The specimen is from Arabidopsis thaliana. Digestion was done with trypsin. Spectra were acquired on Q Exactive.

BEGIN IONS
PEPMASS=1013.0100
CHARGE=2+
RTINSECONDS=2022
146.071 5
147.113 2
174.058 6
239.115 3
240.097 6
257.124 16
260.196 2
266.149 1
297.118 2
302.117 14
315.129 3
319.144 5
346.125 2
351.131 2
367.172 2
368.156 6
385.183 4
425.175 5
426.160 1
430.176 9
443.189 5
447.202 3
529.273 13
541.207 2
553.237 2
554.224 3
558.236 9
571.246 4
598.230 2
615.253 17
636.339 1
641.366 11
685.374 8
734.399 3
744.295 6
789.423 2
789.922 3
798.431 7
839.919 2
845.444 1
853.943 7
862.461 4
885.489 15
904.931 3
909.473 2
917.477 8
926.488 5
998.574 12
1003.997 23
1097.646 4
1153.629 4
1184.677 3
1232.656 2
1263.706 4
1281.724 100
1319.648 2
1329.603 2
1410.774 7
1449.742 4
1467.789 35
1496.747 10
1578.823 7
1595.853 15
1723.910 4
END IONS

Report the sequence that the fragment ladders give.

Precursor at m/z 1013.0100 and 2+, hence neutral mass 2024.005 Da.

y ions: C-terminus first, starting mass water plus a proton (19.018):
y1 147.113: +128.095 = K
y? 529.273: +382.160 = a gap, not read here
y? 685.374: +156.101 = R
y? 885.489: +200.115 = a gap, perhaps L/I + S, or T + V
y? 998.574: +113.085 = L/I
y? 1097.646: +99.072 = V
y? 1184.677: +87.031 = S
y? 1281.724: +97.047 = P
y? 1410.774: +129.050 = E
y? 1467.789: +57.015 = G
y? 1595.853: +128.064 = Q
y? 1723.910: +128.057 = Q
Gap from the last y ion to MH+: 301.10 = a gap, perhaps D + W

b series (read from the N-terminus; start 1.007, a proton):
b1 174.058: +173.051 = M with the terminal +42.01
b2 302.117: +128.059 = Q
b3 430.176: +128.059 = Q
b4 558.236: +128.060 = Q
b5 615.253: +57.017 = G
b6 744.295: +129.042 = E
b? 1496.747: +752.452 = a gap, not read here

From these steps alone: (ac)-MQQQGEPSVL<gap 200.115>R<gap 382.160>K. Each L may be isoleucine.

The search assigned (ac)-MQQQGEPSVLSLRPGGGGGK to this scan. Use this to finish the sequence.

200.115 Da is SL, whose residues add up to 200.116.
382.160 Da is PGGGGG, whose residues add up to 382.160.
Total: 2024.011 Da calculated, 2024.005 Da from the precursor.

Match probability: 99%
Fragment matches:
mz,ion
147.113,y1
174.058,b1
257.124,int QQ
297.118,int QGE-H2O
302.117,b2
315.129,int QGE
385.183,int QQQ
430.176,b3
443.189,int QQGE
529.273,y7
541.207,b4-NH3
558.236,b4
598.230,b5-NH3
615.253,b5
641.366,y14++
685.374,y8
734.399,y16++
744.295,b6
789.423,y17-H2O++
789.922,y17-NH3++
798.431,y17++
853.943,y18-NH3++
862.461,y18++
885.489,y10
917.477,y19-H2O++
926.488,y19++
998.574,y11
1003.997,p-H2O++
1097.646,y12
1184.677,y13
1263.706,y14-H2O
1281.724,y14
1410.774,y15
1467.789,y16
1496.747,b13
1578.823,y17-NH3
1595.853,y17
1723.910,y18